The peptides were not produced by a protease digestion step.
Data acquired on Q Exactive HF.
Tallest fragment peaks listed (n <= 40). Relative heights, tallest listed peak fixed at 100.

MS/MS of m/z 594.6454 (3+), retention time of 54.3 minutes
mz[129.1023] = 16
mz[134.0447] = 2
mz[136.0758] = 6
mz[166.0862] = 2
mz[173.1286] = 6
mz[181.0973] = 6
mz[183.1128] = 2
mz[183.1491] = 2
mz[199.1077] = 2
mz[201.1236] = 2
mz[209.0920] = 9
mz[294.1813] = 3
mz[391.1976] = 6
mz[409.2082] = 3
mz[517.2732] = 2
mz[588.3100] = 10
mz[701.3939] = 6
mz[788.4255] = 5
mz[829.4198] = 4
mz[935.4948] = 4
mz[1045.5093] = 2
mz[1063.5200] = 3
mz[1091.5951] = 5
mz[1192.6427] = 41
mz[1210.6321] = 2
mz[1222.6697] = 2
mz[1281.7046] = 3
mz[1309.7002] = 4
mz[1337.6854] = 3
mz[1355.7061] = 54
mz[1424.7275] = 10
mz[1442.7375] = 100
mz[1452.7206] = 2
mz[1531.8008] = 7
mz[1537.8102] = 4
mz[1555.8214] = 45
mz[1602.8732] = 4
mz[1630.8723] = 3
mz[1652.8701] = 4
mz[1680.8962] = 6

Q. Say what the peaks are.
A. y1 = 134.04; Imm-Y = 136.08; internal-LS-CO = 173.13; internal-LS-H2O = 183.11; a2 = 199.11; internal-LS = 201.12; b2-H2O = 209.09; b4-H2O = 409.21; y4 = 517.27; y5 = 588.31; y6 = 701.39; y7 = 788.43; b7-H2O = 829.42; y8 = 935.49; b9-H2O = 1063.52; y9 = 1091.60; y10 = 1192.64; y11-H2O = 1337.69; y11 = 1355.71; y12-H2O = 1424.73; y12 = 1442.74; b13-H2O = 1531.80; y13-H2O = 1537.81; y13 = 1555.82; b14-H2O = 1630.87; y14 = 1652.87

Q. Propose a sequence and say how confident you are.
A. EPLSYTRFSLARQVD (99%)

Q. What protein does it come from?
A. Transferrin receptor protein 1 (TFRC, P02786, Homo sapiens), residues 16 to 30.

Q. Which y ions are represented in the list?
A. y1, y4, y5, y6, y7, y8, y9, y10, y11, y12, y13 and y14.

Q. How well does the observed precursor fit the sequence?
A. Against the calculated m/z of 594.6442, the error is +2.0 ppm.

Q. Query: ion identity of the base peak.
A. m/z 1442.7375 is identified as y12, representing the last 12 residues (SYTRFSLARQVD), charge 1+.